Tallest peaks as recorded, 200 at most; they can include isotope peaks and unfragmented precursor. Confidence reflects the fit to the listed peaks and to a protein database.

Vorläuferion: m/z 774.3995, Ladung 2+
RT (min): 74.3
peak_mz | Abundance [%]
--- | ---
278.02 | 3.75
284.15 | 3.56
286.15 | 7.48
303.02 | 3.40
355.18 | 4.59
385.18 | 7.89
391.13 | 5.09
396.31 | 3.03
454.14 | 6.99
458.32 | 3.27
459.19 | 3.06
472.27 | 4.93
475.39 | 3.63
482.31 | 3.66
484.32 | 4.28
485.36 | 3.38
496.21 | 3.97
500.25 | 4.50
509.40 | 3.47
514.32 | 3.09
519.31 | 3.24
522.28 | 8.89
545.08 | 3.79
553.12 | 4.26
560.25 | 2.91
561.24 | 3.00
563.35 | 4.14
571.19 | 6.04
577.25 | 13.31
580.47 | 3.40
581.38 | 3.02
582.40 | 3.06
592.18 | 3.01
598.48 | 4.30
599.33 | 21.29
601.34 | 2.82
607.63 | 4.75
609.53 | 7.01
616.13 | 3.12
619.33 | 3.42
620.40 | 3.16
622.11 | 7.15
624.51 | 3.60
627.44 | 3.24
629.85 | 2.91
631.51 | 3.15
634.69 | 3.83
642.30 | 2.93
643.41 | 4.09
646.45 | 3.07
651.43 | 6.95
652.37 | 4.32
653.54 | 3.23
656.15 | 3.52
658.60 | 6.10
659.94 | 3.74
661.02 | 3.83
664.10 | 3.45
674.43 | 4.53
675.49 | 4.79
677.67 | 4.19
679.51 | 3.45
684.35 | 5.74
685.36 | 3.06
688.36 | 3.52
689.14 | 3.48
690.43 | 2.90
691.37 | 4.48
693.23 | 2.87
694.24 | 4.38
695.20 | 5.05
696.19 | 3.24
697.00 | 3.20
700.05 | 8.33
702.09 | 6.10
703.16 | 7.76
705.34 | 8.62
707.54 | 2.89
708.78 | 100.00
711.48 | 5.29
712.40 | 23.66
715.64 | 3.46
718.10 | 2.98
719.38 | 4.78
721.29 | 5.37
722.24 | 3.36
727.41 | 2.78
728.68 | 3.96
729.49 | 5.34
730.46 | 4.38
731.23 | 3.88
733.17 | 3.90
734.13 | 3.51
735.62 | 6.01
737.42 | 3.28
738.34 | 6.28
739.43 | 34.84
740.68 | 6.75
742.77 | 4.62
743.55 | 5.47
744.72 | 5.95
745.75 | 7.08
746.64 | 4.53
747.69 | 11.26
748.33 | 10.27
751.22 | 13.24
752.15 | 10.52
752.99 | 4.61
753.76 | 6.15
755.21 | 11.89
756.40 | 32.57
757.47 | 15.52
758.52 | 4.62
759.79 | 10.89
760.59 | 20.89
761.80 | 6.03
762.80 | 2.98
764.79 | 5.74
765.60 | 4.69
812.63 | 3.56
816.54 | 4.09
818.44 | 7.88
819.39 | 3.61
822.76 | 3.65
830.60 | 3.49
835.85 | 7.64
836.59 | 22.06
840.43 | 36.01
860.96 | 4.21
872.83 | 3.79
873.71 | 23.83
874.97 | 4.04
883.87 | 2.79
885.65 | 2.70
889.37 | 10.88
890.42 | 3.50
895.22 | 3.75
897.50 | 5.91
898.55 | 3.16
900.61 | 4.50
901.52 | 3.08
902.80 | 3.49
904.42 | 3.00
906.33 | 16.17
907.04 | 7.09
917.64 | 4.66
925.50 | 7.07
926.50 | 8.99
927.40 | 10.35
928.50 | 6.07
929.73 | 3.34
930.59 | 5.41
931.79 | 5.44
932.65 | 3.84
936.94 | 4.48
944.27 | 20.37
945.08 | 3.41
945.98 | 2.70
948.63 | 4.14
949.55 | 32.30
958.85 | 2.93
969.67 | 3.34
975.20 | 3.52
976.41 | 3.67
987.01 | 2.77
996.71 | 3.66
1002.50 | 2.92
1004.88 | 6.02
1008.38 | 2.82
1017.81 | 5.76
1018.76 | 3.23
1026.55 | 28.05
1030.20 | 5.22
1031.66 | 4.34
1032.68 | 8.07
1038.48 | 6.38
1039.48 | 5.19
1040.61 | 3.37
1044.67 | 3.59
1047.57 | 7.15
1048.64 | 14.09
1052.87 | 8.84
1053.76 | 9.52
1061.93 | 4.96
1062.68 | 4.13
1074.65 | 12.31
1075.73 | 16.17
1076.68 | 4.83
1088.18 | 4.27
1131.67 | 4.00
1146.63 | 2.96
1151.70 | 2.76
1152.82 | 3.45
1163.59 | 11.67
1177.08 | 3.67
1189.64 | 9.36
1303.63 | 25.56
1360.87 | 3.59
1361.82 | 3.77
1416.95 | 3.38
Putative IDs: {"DGLVDVLQGEYNLL": "99%"}
Modifications: none
Formula: C69H110N16O24
Share of listed intensity explained: 20%
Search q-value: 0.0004
Source protein: Aldo-keto reductase IolS (iolS, P46336)
Protein positions: 168-181
Taxon: Bacillus subtilis
Observed mass: 1546.784 Da
Termini: one end was not made by the enzyme
Residues whose order the peaks leave open: D1-L3
Assigned peaks: 522.28 = y4, 651.43 = y5, 836.59 = y7, 949.55 = y8, 1048.64 = y9, 1163.59 = y10, 286.15 = b3, 385.18 = b4, 500.25 = b5, 599.33 = b6, 712.40 = b7, 840.43 = b8, 897.50 = b9, 1026.55 = b10, 1189.64 = b11, 1303.63 = b12, 818.44 = y7-H2O, 472.27 = a5, 898.55 = b9+i

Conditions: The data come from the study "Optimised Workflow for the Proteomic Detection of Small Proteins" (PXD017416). Sample: Bacillus subtilis subsp. subtilis str. 168. Sample conditions: strain: 168 trp+; material: cells (intracellular proteins); extract: Lys-C digest; method: LTQ Orbitrap Elite, CID. These are CID spectra. The fragment scans are low resolution (about ±0.5 m/z).